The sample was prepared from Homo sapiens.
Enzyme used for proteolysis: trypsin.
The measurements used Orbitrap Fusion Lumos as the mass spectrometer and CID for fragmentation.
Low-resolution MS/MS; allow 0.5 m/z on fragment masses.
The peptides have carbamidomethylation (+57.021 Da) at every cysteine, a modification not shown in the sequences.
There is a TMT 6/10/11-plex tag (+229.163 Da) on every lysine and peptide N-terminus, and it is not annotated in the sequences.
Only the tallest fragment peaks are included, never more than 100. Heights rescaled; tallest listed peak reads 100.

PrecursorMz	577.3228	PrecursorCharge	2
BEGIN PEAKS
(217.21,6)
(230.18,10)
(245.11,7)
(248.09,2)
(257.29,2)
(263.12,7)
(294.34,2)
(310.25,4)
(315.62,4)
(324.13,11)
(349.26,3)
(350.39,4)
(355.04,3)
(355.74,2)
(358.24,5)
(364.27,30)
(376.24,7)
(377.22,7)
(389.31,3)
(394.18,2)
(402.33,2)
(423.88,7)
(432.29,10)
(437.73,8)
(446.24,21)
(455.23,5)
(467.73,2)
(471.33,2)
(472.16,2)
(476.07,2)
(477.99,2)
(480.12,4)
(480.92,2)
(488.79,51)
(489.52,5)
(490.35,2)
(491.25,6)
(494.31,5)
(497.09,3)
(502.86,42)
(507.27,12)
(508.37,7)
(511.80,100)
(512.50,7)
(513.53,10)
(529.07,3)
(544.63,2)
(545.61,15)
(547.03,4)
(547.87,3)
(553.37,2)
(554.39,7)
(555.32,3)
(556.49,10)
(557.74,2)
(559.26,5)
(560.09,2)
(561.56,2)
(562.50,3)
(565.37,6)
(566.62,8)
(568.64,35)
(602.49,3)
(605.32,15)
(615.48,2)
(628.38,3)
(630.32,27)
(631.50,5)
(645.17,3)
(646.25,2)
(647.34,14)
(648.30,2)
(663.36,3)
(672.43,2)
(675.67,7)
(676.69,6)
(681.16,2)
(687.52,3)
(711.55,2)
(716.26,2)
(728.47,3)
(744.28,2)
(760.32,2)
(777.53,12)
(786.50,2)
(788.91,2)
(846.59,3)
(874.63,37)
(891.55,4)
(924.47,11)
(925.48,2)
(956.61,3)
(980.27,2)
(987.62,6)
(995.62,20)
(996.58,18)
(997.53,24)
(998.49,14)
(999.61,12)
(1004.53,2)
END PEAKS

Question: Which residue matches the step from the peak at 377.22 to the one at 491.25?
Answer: The two peaks differ by 114.03; this matches asparagine (N), residue mass 114.04.

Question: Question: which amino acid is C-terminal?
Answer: M, that is, methionine.

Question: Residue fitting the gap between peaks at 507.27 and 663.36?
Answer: A difference of 156.09 is observed; it matches arginine (R), residue mass 156.10.

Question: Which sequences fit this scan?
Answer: FNRPFLM - 98%

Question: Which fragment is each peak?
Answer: b6^2+ = 502.86 | precursor-H2O^2+ = 568.64 | b3-NH3 = 630.32 | b5^2+ = 446.24 | b3 = 647.34 | y6 = 777.53 | y4 = 507.27 | b1 = 377.22 | y2 = 263.12 | b6-NH3 = 987.62 | b2 = 491.25 | b3-NH3 isotope = 631.50 | b5 = 891.55 | a1 = 349.26 | y5 = 663.36 | b3 isotope = 648.30

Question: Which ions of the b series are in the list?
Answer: b1, b2, b3, b5 and b6.